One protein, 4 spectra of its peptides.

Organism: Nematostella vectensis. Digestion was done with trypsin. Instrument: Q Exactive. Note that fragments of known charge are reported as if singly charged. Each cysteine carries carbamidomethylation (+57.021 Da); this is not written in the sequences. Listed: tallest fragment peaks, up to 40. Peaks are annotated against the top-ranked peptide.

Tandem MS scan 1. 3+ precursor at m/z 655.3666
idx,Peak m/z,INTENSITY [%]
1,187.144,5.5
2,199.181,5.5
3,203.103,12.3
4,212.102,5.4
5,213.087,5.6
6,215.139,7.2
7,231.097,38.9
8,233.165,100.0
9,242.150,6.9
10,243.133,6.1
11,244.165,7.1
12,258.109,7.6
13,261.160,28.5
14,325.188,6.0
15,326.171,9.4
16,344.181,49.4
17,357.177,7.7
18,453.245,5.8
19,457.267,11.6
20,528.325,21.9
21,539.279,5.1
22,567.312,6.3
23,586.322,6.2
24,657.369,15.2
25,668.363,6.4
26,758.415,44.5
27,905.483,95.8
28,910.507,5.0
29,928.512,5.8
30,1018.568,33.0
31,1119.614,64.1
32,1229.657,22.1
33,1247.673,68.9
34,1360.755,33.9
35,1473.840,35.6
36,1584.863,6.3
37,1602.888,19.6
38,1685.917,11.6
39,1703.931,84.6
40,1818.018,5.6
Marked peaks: 244.165: y(2), 528.325: y(4), 657.369: y(5), 758.415: y(6), 905.483: y(7), 453.245: y(7)(2+), 1018.568: y(8), 1119.614: y(9), 1247.673: y(10), 1360.755: y(11), 1473.840: y(12), 1602.888: y(13), 1703.931: y(14), 261.160: b(2), 1229.657: y(10)-18, 1584.863: y(13)-18, 1685.917: y(14)-18, 586.322: b(5)-18, 928.512: b(8)-18, 233.165: a(2), 187.144: internal LT-28, 203.103: internal TE-28, 213.087: internal TE-18, 215.139: internal LT, 231.097: internal TE, 242.150: internal IQ, 243.133: internal EL, 258.109: internal EQ, 326.171: internal LTE-18, 344.181: internal LTE, 457.267: internal LTEL
Candidates, best first: {"FLTELIQTIFTEQRPK": "99%"}

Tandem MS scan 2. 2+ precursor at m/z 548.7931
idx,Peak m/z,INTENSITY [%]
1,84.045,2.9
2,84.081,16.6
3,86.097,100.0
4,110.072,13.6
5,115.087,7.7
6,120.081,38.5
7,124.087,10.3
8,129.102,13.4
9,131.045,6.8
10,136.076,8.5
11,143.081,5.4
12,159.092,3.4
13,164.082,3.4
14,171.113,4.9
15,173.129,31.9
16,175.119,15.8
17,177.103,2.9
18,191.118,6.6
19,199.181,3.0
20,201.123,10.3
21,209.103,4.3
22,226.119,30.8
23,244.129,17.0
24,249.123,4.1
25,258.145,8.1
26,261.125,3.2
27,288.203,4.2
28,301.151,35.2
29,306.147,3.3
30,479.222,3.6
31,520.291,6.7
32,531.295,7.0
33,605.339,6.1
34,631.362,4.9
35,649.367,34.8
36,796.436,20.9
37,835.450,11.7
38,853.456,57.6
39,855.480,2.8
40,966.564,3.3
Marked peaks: 175.119: y(1), 288.203: y(2), 649.367: y(5), 796.436: y(6), 853.456: y(7), 131.045: b(1), 244.129: b(2), 301.151: b(3), 531.295: y(4)-17, 631.362: y(5)-18, 835.450: y(7)-18, 226.119: b(2)-18, 171.113: internal LG, 249.123: internal FT, 261.125: internal PY, 306.147: internal GFT, 86.097: immonium L/I, 120.081: immonium F, 136.076: immonium Y
Candidates, best first: {"[Carbamyl]-SLGFTPYLR": "90%"}

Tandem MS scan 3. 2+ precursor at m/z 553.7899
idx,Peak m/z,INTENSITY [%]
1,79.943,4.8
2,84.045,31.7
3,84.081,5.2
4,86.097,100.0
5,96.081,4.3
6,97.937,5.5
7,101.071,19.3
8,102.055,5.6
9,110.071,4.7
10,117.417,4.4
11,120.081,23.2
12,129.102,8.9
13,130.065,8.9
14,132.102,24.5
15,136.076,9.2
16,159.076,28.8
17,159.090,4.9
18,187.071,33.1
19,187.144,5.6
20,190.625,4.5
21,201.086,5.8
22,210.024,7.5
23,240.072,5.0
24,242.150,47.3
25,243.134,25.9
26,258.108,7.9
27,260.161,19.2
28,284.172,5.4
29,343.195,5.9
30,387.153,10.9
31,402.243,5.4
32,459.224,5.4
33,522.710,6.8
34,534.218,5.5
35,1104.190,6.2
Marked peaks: 132.102: y(1), 260.161: y(2), 187.071: b(2), 258.108: b(3), 387.153: b(4), 534.218: b(5), 242.150: y(2)-18, 243.134: y(2)-17, 159.076: a(2), 201.086: internal AE, 343.195: internal TIQ, 84.045: immonium E-18, 86.097: immonium L/I, 101.071: immonium Q, 102.055: immonium E, 120.081: immonium F
Candidates, best first: {"DAAEFVTIQL": "99%"}

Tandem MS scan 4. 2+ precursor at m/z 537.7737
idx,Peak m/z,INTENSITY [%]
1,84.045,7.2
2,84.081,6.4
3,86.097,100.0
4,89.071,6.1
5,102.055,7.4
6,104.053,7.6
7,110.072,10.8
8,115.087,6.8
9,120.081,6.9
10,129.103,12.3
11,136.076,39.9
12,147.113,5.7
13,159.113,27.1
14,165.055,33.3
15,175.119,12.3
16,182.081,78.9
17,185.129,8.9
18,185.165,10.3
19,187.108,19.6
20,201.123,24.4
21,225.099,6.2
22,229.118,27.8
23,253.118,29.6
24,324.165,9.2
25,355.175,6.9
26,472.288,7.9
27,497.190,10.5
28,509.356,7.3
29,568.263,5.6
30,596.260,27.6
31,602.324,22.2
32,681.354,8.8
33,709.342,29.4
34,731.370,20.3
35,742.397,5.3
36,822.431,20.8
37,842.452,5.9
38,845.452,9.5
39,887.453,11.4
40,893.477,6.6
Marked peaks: 182.081: y(1), 253.118: y(2), 497.190: b(4), 596.260: b(5), 709.342: b(6), 355.175: b(6)(2+), 822.431: b(7), 893.477: b(8), 568.263: a(5), 681.354: a(6), 185.129: internal LA, 84.045: immonium Q-17, 86.097: immonium L/I, 110.072: immonium H, 136.076: immonium Y
Candidates, best first: {"ACQHVILAY": "98%"}

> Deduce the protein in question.
Vitellogenin (NEMVEDRAFT_v1g205229, A7S177).

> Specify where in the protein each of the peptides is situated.
SLGFTPYLR (286-294), FLTELIQTIFTEQRPK (424-439), ACQHVILAY (577-585), DAAEFVTIQL (1115-1124).

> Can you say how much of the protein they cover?
3% of the sequence (44 out of 1488 residues).